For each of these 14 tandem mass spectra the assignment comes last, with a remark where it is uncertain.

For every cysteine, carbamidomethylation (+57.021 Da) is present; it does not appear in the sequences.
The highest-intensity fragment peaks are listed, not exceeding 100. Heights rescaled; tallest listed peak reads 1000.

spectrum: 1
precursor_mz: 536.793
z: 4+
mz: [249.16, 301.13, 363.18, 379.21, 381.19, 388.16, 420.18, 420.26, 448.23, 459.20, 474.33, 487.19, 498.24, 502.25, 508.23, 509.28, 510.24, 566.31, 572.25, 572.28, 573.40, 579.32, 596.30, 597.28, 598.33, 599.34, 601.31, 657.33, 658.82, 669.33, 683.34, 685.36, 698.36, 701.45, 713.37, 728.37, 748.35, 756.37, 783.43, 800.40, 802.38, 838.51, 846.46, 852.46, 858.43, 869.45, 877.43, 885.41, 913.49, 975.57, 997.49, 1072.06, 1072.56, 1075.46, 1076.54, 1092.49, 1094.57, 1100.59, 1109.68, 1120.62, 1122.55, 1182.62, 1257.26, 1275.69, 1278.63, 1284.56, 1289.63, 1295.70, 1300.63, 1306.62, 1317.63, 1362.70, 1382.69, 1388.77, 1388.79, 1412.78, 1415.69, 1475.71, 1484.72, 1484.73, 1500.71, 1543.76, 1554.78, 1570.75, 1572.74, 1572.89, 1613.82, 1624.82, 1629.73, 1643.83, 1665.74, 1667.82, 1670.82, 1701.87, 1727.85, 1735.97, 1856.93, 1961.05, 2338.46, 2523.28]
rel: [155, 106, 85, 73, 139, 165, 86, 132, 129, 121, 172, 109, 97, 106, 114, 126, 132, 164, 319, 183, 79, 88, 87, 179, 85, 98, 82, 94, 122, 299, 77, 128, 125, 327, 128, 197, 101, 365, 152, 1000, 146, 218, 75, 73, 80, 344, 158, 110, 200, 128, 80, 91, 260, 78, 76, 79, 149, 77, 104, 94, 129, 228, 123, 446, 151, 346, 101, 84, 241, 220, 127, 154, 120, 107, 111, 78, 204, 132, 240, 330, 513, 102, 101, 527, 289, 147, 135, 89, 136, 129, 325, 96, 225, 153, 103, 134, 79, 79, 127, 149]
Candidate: SPSHYALLHYHHGAVTLLK
Chance of being right: 99%
Other candidates: none close
Fragment annotation:
388.16	internal SHY
459.20	internal SHYA
474.33	y4
572.25	b5
573.40	y5
579.32	y15+++
669.33	internal PSHYAL
701.45	y7
728.37	a7
756.37	b7
838.51	y8
869.45	b8
877.43	b16-H2O++
975.57	y9
1120.62	y10-H2O
1275.69	y11
1278.63	a11
1306.62	b11
1388.77	y12
1500.71	b13
1572.89	y14
1670.82	b15
1735.97	y15

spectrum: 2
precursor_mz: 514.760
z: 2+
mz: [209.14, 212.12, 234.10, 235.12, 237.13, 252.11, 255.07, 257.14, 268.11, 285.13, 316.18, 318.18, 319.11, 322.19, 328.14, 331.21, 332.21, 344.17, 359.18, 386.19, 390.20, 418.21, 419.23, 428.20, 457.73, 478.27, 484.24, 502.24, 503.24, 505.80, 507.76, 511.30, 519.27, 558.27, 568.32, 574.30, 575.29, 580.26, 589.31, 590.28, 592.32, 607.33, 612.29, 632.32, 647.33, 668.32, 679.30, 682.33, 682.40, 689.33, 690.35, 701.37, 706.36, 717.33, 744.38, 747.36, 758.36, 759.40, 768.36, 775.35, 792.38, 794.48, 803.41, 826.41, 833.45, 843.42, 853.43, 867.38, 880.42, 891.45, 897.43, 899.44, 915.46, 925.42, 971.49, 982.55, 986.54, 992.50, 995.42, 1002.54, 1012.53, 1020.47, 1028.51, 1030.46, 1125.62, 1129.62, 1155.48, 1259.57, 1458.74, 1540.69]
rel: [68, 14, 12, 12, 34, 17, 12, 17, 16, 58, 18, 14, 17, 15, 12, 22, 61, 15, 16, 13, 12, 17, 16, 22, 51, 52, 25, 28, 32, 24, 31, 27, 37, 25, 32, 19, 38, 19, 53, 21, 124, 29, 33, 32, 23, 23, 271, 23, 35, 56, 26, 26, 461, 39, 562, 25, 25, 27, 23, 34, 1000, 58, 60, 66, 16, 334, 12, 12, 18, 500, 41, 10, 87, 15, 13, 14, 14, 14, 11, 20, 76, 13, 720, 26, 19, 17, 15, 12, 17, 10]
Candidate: HVLCTGWR
Chance of being right: 99%
Other candidates: none close
Fragment annotation:
209.14	a2
237.13	b2
319.11	internal CTG
332.21	b3-H2O
344.17	y2-NH3
502.24	y4-NH3
519.27	y4
668.32	b6
679.30	y5
775.35	y6-NH3
792.38	y6
891.45	y7
1028.51	prec

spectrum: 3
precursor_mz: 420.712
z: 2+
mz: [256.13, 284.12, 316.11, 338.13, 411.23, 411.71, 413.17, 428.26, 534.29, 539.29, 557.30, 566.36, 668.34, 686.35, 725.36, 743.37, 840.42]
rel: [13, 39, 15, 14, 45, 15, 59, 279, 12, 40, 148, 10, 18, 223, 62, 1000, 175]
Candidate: PGEEPVGR
Chance of being right: 99%
Other candidates: none close
Fragment annotation:
256.13	a3
284.12	b3
316.11	internal GEE
411.23	y4-NH3
411.71	prec-H2O++
413.17	b4
428.26	y4
539.29	y5-H2O
557.30	y5
668.34	y6-H2O
686.35	y6
725.36	y7-H2O
743.37	y7
840.42	prec

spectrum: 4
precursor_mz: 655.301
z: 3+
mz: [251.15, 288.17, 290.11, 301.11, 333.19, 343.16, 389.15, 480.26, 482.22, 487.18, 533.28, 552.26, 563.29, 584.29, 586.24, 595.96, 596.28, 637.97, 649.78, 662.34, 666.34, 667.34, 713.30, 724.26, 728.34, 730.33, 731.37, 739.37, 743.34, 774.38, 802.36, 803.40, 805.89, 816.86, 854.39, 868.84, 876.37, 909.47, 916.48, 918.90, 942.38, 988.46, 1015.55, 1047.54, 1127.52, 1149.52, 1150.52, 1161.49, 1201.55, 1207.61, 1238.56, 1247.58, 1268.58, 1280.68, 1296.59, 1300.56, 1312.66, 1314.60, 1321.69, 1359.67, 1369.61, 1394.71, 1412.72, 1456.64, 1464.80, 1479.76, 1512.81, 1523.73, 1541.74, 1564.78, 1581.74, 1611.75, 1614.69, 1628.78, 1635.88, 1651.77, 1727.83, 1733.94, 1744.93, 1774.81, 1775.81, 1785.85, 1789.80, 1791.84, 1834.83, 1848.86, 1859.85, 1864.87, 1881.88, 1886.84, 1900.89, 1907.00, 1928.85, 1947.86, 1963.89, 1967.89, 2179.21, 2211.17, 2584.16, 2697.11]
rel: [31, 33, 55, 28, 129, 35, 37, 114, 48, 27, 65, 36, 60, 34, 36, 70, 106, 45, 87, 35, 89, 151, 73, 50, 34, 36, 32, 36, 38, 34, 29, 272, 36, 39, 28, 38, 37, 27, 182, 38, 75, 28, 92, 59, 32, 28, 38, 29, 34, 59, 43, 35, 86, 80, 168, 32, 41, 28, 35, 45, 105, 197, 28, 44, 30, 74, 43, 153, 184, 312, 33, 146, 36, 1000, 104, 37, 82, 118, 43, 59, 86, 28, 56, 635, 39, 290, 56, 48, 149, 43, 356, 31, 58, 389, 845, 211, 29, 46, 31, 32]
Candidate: N[+0.9840]GYSM[+15.9949]NHQVIHWFWK
Chance of being right: 90%
Other candidates: none close
Fragment annotation:
333.19	y2
480.26	y3
649.78	b11++
666.34	y4
803.40	y5
805.89	y12-H2O++
916.48	y6
1015.55	y7
1161.49	b10
1394.71	y10
1541.74	y11
1564.78	y12-CH4SO
1611.75	y12-NH3
1628.78	y12
1727.83	y13-CH4SO
1774.81	y13-NH3
1775.81	y13-NH3 isotope
1791.84	y13
1848.86	y14
1963.89	prec

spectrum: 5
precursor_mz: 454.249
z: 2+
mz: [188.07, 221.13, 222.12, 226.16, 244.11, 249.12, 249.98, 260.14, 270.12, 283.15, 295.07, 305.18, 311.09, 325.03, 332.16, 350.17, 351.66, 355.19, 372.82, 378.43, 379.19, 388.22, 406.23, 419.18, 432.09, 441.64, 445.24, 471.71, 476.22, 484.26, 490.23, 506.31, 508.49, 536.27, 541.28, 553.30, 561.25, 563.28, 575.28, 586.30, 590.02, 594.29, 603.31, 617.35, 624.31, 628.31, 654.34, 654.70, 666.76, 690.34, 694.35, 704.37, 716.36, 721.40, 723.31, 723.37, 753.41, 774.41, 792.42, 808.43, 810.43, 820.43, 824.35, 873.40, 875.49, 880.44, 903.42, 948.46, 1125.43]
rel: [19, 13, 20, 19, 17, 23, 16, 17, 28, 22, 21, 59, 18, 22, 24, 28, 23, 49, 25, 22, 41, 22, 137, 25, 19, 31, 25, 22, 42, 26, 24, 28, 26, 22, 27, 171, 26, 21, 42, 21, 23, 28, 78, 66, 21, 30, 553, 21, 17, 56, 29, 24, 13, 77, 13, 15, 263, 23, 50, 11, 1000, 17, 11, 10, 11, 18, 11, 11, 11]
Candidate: PGVTFTSAK
Chance of being right: 99%
Other candidates: none close
Fragment annotation:
221.13	internal TF-CO
226.16	a3
249.12	internal TF
305.18	y3
350.17	internal TFT
355.19	b4
388.22	y4-H2O
406.23	y4
445.24	prec-H2O++
484.26	b5-H2O
536.27	y5-NH3
553.30	y5
603.31	b6
654.34	y6
690.34	b7
753.41	y7
792.42	y8-H2O
810.43	y8

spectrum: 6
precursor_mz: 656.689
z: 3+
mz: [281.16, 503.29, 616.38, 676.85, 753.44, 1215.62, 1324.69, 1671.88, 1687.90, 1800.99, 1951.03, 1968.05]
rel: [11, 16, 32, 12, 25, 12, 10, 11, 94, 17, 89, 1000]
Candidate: no peptide assigned

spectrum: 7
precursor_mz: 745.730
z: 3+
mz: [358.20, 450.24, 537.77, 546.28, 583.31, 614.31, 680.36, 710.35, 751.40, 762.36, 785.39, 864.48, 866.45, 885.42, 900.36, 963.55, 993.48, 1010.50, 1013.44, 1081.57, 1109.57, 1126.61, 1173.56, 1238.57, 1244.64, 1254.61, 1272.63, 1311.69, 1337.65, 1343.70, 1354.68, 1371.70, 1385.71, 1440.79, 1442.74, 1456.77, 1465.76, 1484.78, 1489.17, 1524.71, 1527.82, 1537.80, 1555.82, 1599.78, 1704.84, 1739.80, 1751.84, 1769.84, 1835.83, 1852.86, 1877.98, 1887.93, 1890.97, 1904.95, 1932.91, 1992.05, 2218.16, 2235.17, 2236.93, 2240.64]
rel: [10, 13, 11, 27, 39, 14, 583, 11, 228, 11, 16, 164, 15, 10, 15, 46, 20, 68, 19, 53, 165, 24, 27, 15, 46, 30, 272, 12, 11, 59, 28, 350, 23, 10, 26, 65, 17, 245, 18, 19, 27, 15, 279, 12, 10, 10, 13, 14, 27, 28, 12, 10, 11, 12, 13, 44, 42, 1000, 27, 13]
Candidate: unassigned

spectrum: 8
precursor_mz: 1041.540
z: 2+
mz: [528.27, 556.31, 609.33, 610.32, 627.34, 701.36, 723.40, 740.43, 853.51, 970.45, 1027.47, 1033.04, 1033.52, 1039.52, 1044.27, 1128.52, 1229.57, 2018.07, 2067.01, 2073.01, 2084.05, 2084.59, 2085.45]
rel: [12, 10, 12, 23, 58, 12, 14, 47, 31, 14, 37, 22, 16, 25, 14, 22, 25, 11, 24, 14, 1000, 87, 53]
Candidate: LATGANVILTTGGIDDM[+15.9949]YLK
Chance of being right: 90%
Other candidates: none close
Fragment annotation:
528.27	b6
609.33	b7-H2O
610.32	b7-NH3
627.34	b7
723.40	b8-NH3
740.43	b8
853.51	b9
970.45	y8
1027.47	y9
1033.04	prec-NH3++
1128.52	y10
1229.57	y11

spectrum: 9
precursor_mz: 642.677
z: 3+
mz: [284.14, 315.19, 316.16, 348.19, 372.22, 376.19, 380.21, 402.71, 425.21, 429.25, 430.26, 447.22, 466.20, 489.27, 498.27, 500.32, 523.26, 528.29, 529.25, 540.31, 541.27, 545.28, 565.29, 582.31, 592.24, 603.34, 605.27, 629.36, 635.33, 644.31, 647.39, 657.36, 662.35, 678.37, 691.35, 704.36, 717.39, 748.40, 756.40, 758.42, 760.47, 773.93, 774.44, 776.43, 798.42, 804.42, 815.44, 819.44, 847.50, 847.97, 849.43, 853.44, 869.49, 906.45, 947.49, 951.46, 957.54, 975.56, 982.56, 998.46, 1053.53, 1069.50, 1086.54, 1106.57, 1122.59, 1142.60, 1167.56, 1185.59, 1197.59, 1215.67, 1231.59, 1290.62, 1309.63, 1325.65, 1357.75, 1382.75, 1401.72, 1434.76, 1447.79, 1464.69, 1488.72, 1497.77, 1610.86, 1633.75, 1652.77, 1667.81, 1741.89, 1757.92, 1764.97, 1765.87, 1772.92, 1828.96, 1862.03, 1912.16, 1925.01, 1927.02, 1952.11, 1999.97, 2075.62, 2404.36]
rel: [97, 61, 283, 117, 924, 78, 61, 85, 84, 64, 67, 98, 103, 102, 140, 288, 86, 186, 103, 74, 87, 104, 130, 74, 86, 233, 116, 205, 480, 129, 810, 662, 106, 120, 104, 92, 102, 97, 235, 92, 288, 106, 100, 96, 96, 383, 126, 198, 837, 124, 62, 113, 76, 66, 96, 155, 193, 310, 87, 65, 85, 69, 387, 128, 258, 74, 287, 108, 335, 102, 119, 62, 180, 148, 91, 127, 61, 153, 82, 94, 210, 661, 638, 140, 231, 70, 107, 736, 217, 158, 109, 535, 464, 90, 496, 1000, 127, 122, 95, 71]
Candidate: PAFLDLFM[+15.9949]QSLFKPGAK
Chance of being right: 99%
Other candidates: none close
Fragment annotation:
316.16	b3
348.19	internal SLF
372.22	y4
376.19	internal FLD
429.25	b4
447.22	internal AFLD
489.27	internal FLDL
500.32	y5
603.34	y11-CH4SO++
629.36	a6
635.33	y11++
647.39	y6
657.36	b6
760.47	y7
776.43	a7
804.42	b7
847.50	y8
951.46	b8
957.54	y9-H2O
975.56	y9
1122.59	y10
1382.75	y12
1497.77	y13
1610.86	y14
1757.92	y15
1764.97	y16-CH4SO
1828.96	y16

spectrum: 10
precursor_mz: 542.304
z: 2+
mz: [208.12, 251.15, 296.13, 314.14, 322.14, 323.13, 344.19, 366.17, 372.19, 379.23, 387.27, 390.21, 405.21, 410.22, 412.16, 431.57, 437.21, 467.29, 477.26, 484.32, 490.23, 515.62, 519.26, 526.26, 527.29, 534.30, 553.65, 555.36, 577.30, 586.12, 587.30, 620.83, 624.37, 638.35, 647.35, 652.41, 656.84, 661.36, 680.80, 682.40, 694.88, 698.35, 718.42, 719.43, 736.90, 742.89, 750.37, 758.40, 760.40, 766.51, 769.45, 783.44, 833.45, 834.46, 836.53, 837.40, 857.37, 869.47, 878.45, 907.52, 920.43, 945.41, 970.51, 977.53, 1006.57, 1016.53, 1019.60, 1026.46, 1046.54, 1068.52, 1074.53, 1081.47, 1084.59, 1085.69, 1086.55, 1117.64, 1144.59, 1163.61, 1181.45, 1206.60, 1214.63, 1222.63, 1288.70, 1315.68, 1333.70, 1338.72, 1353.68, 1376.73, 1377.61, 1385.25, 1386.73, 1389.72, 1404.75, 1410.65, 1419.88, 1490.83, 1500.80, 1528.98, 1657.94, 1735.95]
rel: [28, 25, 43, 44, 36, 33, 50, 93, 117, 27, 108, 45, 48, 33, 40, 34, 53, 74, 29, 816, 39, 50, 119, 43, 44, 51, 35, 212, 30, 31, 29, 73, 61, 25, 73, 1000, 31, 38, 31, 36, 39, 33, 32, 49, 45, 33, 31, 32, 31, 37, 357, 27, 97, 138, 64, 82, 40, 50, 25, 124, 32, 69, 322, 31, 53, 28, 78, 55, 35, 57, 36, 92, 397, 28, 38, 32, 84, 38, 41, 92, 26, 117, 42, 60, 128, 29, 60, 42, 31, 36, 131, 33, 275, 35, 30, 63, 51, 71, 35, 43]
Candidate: LHDAIM[+15.9949]IVR
Chance of being right: 60%
Other candidates: something else, probability 40%
Fragment annotation:
251.15	b2
366.17	b3
387.27	y3
437.21	b4
534.30	y4
718.42	y6
769.45	y7-CH4SO
833.45	y7
970.51	y8

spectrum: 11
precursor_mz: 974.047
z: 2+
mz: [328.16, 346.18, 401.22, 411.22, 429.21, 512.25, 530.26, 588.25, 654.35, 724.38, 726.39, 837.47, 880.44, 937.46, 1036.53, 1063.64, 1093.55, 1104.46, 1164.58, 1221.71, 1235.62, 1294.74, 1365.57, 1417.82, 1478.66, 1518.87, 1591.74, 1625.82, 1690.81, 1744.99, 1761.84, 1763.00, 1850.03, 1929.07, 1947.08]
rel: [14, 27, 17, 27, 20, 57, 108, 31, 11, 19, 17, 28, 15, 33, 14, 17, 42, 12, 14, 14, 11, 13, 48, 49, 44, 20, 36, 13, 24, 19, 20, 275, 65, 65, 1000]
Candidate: PSPFTPVSALLLAEIYTK
Chance of being right: 99%
Other candidates: none close
Fragment annotation:
328.16	internal PFT-H2O
346.18	internal PFT
401.22	a4
411.22	y3
429.21	b4
512.25	b5-H2O
530.26	b5
724.38	y6
726.39	b7
837.47	y7
1063.64	y9
1221.71	y11
1294.74	b13
1417.82	y13
1518.87	y14
1744.99	y16-H2O
1763.00	y16
1850.03	y17
1947.08	prec

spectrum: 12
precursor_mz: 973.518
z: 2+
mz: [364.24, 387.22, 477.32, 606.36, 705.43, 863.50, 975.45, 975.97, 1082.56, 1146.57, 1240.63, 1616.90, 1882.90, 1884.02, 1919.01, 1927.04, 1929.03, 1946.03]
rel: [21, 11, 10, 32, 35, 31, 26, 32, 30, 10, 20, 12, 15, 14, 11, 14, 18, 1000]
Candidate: LHIIEVGTPPTGNQPFPK via the M+1 peak
Chance of being right: 80%
Other candidates: something else, probability 20%
Fragment annotation:
364.24	b3
477.32	b4
606.36	b5
705.43	b6
863.50	b8
1082.56	y10
1240.63	y12

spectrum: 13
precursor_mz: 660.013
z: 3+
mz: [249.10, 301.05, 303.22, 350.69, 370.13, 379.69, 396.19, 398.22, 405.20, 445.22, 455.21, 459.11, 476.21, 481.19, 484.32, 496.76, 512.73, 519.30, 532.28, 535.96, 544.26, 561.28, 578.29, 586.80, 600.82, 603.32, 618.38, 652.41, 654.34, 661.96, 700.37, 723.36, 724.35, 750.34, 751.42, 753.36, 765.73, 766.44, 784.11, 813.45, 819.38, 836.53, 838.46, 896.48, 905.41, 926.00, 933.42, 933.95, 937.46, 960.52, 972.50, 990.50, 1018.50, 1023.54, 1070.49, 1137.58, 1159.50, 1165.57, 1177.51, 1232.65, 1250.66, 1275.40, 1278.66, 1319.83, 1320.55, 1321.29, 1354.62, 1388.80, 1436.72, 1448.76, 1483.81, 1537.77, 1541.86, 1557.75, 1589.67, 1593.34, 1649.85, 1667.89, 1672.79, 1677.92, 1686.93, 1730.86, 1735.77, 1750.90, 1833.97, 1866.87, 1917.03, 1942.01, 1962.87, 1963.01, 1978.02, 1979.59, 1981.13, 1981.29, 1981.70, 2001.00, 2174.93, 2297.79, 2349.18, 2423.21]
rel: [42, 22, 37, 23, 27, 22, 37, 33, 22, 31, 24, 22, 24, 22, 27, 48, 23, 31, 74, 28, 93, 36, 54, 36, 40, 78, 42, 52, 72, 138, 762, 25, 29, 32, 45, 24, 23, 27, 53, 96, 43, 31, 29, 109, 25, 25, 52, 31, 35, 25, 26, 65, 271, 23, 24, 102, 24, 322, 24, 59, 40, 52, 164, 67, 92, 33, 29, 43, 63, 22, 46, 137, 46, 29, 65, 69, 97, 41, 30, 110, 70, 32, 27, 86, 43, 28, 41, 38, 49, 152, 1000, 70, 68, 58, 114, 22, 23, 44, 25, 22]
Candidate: GAVTLTHSGGHFIPAAASQR
Chance of being right: 90%
Other candidates: none close
Fragment annotation:
350.69	y7++
398.22	internal HFI
532.28	y5
603.32	y6
654.34	prec-NH3+++
700.37	y7
813.45	y8
960.52	y9
1018.50	b11
1137.58	y11-NH3
1165.57	b12
1250.66	a13
1278.66	b13
1649.85	y16
1750.90	y17
1978.02	prec

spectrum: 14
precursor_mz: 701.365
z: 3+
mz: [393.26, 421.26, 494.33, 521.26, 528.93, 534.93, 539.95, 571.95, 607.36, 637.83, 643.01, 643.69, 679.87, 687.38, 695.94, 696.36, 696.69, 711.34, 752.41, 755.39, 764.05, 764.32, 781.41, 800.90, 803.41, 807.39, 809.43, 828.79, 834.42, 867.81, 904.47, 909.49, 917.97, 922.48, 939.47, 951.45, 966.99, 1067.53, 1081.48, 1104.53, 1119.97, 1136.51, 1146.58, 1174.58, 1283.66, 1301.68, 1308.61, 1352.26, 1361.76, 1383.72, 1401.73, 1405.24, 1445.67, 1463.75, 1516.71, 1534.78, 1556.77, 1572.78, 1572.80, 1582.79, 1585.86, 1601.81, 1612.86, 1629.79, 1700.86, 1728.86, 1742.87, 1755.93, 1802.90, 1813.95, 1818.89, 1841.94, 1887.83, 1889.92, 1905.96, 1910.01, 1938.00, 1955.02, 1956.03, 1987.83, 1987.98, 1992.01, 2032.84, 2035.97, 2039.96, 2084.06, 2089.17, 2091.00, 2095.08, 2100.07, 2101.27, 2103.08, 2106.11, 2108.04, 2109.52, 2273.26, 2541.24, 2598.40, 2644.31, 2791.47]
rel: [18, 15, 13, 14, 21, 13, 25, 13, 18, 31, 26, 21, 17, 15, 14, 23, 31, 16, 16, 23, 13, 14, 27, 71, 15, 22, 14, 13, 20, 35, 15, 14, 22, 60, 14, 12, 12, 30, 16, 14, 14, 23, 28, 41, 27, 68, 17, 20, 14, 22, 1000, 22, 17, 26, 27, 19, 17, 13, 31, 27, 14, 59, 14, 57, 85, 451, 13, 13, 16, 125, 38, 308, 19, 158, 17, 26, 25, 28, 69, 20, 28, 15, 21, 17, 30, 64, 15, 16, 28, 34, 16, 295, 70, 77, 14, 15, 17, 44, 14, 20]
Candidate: LVAHVSWELQHYHQLLE
Chance of being right: 99%
Other candidates: none close
Fragment annotation:
393.26	a4
421.26	b4
607.36	b6
800.90	b13++
904.47	b8-H2O
922.48	b8
939.47	y7
1067.53	y8
1146.58	b10-NH3
1283.66	b11-NH3
1463.75	b12
1700.86	a14
1728.86	b14
1813.95	a15
1818.89	y14
1841.94	b15
1889.92	y15
1938.00	b16-NH3
1955.02	b16

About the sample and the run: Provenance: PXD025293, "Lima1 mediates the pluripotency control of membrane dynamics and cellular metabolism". The origin of the sample is Mus musculus. Proteins were digested with trypsin. The experiment used timsTOF Pro as its mass spectrometer. Note that fragments of known charge are reported as if singly charged.